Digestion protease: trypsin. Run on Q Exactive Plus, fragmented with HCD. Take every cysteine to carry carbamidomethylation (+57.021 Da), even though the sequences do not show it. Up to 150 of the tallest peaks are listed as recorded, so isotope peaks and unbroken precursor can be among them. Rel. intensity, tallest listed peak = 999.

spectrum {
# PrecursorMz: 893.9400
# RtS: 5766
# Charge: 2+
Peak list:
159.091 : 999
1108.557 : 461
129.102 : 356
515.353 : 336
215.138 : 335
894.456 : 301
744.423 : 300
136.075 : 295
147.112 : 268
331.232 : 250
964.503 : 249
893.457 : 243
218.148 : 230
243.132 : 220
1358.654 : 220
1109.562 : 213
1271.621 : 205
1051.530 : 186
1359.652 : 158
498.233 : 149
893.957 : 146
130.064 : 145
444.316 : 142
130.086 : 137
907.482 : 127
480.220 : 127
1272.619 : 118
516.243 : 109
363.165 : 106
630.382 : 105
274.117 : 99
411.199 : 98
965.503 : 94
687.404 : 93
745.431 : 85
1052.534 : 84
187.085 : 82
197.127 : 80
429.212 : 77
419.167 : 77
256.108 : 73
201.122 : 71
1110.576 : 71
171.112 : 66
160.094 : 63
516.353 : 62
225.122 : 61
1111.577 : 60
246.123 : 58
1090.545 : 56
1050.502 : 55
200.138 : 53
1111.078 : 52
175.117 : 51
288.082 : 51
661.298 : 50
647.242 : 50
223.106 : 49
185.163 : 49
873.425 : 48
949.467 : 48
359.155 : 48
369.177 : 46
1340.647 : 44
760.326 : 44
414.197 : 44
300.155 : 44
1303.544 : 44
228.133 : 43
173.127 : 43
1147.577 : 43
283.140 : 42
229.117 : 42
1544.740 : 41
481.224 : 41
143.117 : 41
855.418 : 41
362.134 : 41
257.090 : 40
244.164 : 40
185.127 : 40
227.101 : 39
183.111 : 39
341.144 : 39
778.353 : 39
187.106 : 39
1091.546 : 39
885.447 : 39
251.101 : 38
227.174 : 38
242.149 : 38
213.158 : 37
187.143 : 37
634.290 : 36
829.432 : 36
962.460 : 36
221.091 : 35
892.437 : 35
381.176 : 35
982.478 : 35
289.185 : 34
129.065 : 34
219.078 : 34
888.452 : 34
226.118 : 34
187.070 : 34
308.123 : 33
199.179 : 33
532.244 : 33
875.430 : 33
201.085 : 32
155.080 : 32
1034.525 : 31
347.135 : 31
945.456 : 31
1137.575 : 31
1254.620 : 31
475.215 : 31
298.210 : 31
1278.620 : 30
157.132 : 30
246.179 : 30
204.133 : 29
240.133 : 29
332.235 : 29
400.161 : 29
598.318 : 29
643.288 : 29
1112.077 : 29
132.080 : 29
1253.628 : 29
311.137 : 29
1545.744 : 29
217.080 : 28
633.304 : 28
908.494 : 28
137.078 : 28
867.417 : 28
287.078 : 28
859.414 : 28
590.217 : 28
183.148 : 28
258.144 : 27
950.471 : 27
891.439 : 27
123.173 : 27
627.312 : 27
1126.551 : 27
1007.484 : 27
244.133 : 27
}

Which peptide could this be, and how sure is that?
EIWSYGSGYGGN[+0.9840]AILAK [99%]

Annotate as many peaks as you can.
y1-H2O at 129.102, y1-NH3 at 130.086, imm. Y at 136.075, imm. Y+i at 137.078, y1 at 147.112, internal AI-CO at 157.132, imm. W at 159.091, imm. W+i at 160.094, internal AI at 185.127, internal N[+0.9840]A at 187.070, internal IL-CO at 199.179, y2-H2O at 200.138, y2-NH3 at 201.122, a2 at 215.138, y2 at 218.148, internal YG at 221.091, internal SY-CO at 223.106, b2-H2O at 225.122, internal IL at 227.174, b2 at 243.132, b2+i at 244.133, internal WS-CO at 246.123, internal SY at 251.101, internal WS-H2O at 256.108, internal WS at 274.117, internal AIL at 298.210, internal N[+0.9840]AI at 300.155, internal SYG at 308.123, y3 at 331.232, y3+i at 332.235, b3-H2O at 411.199, b3 at 429.212, y4 at 444.316, b4-H2O at 498.233, y5 at 515.353, b4 at 516.243, y5+i at 516.353, y13-H2O^2 at 627.312, y6 at 630.382, b5-H2O at 661.298, y7 at 687.404, y8 at 744.423, y8+i at 745.431, y9 at 907.482, y10 at 964.503, y10+i at 965.503, y11 at 1051.530, y11+i at 1052.534, y12-H2O at 1090.545, y12-H2O+i at 1091.546, y12 at 1108.557, y12+i at 1109.562, y13 at 1271.621, y13+i at 1272.619, y14-H2O at 1340.647, y14 at 1358.654, y14+i at 1359.652, y15 at 1544.740, y15+i at 1545.744

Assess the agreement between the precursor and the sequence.
The error is +4.5 ppm relative to the theoretical m/z of 893.9360.

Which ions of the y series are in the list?
y1, y2, y3, y4, y5, y6, y7, y8, y9, y10, y11, y12, y13, y14 and y15.

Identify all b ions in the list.
b2, b3 and b4.